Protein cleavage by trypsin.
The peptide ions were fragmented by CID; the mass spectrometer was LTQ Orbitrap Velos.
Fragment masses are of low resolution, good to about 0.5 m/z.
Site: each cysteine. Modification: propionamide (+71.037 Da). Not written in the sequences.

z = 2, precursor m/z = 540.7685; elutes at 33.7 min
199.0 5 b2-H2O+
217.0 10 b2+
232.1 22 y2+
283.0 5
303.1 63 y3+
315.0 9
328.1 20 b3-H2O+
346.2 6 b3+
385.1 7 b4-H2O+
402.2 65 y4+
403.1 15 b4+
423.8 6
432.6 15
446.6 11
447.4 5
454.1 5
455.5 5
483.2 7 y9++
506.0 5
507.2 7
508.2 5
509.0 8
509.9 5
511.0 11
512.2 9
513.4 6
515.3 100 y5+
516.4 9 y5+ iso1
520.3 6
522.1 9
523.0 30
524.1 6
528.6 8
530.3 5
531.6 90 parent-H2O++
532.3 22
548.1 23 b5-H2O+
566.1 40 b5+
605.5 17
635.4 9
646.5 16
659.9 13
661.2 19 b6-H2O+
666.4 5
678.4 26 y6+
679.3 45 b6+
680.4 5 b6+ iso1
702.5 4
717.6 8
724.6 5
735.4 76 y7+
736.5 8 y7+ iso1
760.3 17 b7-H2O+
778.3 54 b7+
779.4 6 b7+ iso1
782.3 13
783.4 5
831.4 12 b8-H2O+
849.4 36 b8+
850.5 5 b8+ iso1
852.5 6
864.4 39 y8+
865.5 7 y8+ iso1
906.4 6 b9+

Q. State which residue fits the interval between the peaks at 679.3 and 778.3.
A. Peak-to-peak difference 99.0; matches valine (V), residue mass 99.1.

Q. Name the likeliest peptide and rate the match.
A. DTEGYLVAGR
Confidence: 99%